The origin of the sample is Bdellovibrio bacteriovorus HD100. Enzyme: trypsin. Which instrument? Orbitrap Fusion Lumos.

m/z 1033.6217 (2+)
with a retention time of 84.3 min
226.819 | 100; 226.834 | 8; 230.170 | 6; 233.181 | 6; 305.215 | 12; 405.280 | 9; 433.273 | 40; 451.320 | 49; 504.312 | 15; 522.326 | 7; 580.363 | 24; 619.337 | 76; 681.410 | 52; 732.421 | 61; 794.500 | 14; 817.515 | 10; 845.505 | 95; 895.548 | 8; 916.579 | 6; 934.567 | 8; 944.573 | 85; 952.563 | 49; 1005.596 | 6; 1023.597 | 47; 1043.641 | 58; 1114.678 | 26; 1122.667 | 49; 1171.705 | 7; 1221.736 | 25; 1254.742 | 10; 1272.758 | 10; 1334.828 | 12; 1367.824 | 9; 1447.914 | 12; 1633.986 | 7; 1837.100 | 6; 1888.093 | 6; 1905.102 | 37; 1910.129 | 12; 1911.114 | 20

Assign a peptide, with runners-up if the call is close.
{"(tmtpro)-QADLLVVAGTITEK(tmtpro)": "99%"}

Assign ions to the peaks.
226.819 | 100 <none>; 226.834 | 8 <none>; 230.170 | 6 <none>; 233.181 | 6 <none>; 305.215 | 12 <tag ion>; 405.280 | 9 <a1>; 433.273 | 40 <b1>; 451.320 | 49 <y1>; 504.312 | 15 <b2>; 522.326 | 7 <none>; 580.363 | 24 <y2>; 619.337 | 76 <b3>; 681.410 | 52 <y3>; 732.421 | 61 <b4>; 794.500 | 14 <y4>; 817.515 | 10 <a5>; 845.505 | 95 <b5>; 895.548 | 8 <y5>; 916.579 | 6 <a6>; 934.567 | 8 <none>; 944.573 | 85 <b6>; 952.563 | 49 <y6>; 1005.596 | 6 <y7-H2O>; 1023.597 | 47 <y7>; 1043.641 | 58 <b7>; 1114.678 | 26 <b8>; 1122.667 | 49 <y8>; 1171.705 | 7 <b9>; 1221.736 | 25 <y9>; 1254.742 | 10 <b10-H2O>; 1272.758 | 10 <b10>; 1334.828 | 12 <y10>; 1367.824 | 9 <b11-H2O>; 1447.914 | 12 <y11>; 1633.986 | 7 <none>; 1837.100 | 6 <none>; 1888.093 | 6 <none>; 1905.102 | 37 <none>; 1910.129 | 12 <none>; 1911.114 | 20 <none>